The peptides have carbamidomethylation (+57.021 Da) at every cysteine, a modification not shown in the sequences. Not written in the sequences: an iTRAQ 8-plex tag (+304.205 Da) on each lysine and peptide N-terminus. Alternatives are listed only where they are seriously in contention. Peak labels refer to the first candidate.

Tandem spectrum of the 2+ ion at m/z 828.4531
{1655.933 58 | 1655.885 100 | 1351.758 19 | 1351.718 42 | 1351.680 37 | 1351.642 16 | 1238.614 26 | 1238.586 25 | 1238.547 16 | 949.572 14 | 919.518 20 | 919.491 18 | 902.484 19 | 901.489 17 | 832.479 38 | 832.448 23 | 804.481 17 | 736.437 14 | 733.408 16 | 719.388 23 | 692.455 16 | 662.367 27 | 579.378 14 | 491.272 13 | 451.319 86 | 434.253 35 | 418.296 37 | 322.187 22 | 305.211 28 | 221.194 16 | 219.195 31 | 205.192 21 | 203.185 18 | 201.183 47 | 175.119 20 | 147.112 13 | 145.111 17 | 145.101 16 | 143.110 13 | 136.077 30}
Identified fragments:
| m/z | ion |
|---|---|
| 175.119 | y1 +R |
| 322.187 | y2 +F |
| 1238.614 | y10 |
| 418.296 | b1 +L |
| 305.211 | cleaved tag |
Call: LTFNNPTIEFR
How sure: 90%
Modified residues: only the fixed ones | Theoretical neutral mass: 1654.8986 Da | Mass error: -4.2 ppm | Matched intensity: 12% | Cleavages seen: 3 of 10 | From protein: YEATS domain-containing protein (MLLT1, A0ABI8ABM9) | Location: 122-132 | Neutral mass: 1654.892 Da | Order not shown by the fragments: T2-E9

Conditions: Species: Felis catus. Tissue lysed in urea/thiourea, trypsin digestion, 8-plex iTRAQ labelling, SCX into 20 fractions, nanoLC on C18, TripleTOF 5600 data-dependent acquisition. Recorded for this sample: time: 7 days post-infection. The protease here was trypsin. Tandem mass spectra were obtained on TripleTOF 5600.